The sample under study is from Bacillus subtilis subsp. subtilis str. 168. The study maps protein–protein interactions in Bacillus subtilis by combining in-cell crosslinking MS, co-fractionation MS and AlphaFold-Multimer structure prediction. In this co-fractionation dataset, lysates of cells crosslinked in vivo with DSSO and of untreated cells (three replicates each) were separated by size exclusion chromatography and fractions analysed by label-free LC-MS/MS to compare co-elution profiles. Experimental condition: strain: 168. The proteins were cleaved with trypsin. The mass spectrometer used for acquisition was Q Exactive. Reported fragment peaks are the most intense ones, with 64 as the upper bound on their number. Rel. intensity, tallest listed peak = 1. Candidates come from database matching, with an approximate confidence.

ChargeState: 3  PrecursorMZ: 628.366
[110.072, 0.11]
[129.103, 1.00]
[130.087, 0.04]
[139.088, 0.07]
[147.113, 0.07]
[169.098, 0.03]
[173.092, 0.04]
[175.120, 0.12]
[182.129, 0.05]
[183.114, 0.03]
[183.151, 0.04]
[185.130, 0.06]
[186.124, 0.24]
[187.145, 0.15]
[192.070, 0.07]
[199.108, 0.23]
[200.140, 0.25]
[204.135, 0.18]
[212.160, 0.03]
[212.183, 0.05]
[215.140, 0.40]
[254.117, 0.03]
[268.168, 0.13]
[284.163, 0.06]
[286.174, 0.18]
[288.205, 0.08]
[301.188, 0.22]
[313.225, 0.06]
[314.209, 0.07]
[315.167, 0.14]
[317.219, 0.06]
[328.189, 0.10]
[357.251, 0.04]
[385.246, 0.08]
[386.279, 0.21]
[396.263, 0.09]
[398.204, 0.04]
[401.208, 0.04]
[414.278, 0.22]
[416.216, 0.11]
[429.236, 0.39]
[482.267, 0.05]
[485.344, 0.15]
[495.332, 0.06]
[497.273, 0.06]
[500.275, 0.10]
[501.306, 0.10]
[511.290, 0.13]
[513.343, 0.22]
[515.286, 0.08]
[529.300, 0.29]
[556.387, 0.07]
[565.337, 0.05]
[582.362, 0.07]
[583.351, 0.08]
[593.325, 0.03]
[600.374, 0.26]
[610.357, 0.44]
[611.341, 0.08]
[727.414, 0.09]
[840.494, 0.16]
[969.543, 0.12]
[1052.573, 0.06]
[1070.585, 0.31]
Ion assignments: 147.113 (y1) | 204.135 (y2) | 529.300 (y5) | 515.286 (y11(2+)) | 215.140 (b2) | 500.275 (b5) | 840.494 (b17(2+)) | 129.103 (y1-H2O) | 130.087 (y1-NH3) | 186.124 (y2-H2O) | 315.167 (y3-H2O) | 511.290 (y5-H2O) | 482.267 (b5-H2O) | 187.145 (a2) | 314.209 (int. LTV) | 385.246 (int. ALTV)
Match: LTDGLIKIGSAALTVPEGK 0.90
Mods: none | Monoisotopic mass: 1882.0775 Da | Explained intensity: 37% | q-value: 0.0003 | Protein: Oligosaccharides import ATP-binding protein MsmX (msmX, P94360) | Protein's organism: Bacillus subtilis | Order not fixed by the main ion series: L1-T2, D3-L5, I6-I8, G9-T14, V15-E17